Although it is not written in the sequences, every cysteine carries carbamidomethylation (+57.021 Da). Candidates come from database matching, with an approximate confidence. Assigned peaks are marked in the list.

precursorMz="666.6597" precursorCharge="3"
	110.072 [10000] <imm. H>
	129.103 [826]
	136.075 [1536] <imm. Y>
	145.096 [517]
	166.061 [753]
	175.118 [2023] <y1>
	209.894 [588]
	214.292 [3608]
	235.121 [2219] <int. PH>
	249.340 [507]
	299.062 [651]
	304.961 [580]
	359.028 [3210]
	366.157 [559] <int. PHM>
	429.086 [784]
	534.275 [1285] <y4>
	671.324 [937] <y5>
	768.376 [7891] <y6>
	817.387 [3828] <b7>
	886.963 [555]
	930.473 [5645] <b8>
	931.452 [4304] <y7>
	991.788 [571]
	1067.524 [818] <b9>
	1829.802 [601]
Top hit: SERPAFELHYPHMVER (probable)
Modified residues: none; Calculated monoisotopic mass: 1996.9578 Da; Mass error: -0.2 ppm; Species: Mycobacterium tuberculosis

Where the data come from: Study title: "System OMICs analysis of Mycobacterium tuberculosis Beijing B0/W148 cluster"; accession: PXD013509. Species: Mycobacterium tuberculosis. Sample conditions: material: cells; medium: Middlebrook 7H9 with OADC; extract: whole-cell lysate, in-gel trypsin digest. Proteolysis: trypsin. Measurements were performed with Q Exactive as the instrument.